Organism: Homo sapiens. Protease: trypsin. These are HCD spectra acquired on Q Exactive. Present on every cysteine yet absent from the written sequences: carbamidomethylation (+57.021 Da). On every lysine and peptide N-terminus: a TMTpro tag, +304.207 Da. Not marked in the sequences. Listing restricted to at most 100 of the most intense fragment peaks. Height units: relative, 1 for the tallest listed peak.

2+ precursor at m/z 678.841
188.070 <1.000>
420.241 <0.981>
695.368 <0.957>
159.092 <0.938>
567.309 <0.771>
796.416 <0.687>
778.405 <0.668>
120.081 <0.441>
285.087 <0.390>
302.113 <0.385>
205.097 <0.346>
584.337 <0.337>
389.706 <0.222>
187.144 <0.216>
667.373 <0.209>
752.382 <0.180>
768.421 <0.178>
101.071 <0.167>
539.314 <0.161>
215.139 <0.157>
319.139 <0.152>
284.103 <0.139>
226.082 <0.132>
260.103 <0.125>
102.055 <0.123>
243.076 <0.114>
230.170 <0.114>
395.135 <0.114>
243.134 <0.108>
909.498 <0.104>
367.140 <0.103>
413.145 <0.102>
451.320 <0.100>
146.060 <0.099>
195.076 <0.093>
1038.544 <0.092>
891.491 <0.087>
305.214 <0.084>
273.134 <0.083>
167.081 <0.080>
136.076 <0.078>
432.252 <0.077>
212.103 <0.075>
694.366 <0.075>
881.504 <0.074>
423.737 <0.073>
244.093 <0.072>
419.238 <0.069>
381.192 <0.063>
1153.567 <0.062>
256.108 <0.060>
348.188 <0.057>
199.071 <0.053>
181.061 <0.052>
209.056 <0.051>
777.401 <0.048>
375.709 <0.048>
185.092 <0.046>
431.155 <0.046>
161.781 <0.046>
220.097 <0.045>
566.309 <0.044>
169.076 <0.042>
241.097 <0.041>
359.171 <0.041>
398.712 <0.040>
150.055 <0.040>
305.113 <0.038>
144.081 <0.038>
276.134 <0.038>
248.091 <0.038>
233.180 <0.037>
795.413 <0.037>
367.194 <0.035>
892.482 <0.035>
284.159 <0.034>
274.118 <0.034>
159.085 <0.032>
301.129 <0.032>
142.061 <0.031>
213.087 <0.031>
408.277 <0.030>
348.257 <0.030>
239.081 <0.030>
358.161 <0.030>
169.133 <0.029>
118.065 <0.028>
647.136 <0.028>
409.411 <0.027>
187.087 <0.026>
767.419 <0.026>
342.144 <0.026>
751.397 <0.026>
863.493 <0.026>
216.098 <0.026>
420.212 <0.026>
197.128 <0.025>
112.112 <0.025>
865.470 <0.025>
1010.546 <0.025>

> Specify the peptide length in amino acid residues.
The peptide is 8 residues long.

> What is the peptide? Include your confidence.
DFQTLENW - 0.99

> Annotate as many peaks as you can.
- 101.071: imm. Q
- 102.055: imm. E
- 120.081: imm. F
- 159.092: imm. W
- 187.087: y1-H2O
- 187.144: internal-TL-CO
- 197.128: internal-TL-H2O
- 205.097: y1
- 215.139: internal-TL
- 216.098: internal-EN-CO
- 226.082: internal-EN-H2O
- 243.134: internal-LE
- 244.093: internal-EN
- 276.134: internal-FQ
- 301.129: y2-H2O
- 302.113: y2-NH3
- 305.214: tag ion
- 319.139: y2
- 420.241: b1
- 431.155: y3-NH3
- 539.314: a2
- 567.309: b2
- 667.373: a3
- 695.368: b3
- 768.421: a4
- 778.405: b4-H2O
- 796.416: b4
- 881.504: a5
- 891.491: b5-H2O
- 909.498: b5
- 1010.546: a6
- 1038.544: b6

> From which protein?
Thioredoxin domain-containing protein 5 (TXNDC5, Q8NBS9), residues 156 to 163.

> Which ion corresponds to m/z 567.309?
The ion observed at m/z 567.309 is b2. It represents the first 2 residues (DF), charge 1+.

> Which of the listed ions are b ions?
b1, b2, b3, b4, b5 and b6.

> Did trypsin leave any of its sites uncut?
It has none.